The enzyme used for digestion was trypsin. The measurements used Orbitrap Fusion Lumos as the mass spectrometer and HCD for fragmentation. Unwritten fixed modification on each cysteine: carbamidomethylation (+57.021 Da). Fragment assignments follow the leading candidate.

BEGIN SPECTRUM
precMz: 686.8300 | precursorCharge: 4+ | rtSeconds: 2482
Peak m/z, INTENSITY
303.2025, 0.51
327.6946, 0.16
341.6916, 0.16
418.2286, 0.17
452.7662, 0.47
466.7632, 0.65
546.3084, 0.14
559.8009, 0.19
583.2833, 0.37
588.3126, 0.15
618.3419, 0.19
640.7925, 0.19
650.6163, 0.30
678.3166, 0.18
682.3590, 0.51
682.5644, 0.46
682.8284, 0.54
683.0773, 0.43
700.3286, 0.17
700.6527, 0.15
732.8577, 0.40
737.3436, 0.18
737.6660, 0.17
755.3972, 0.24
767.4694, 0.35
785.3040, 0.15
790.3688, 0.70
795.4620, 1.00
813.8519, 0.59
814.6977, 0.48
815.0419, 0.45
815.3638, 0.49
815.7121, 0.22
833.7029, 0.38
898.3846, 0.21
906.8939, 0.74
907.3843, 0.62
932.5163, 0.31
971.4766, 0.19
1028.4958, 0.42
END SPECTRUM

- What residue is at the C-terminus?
  K, lysine.

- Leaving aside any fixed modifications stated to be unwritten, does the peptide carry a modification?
  Negative.

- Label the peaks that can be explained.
  303.2025,y3
418.2286,y4
618.3419,y6
755.3972,y7
971.4766,y9
1028.4958,y10
583.2833,y11++
640.7925,y12++
813.8519,y16++
906.8939,y17++
650.6163,y18+++
341.6916,b5++
795.4620,b6
932.5163,b7
466.7632,b7++
559.8009,b8++
588.3126,b9++
732.8577,b12++
790.3688,b13++
814.6977,b21+++
833.7029,b22+++
898.3846,y17-NH3++
767.4694,a6
682.5644,parent-NH3++++

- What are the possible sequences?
  LRQFHLHWGSSDDHGSEHTVDGVK (confidence 99%)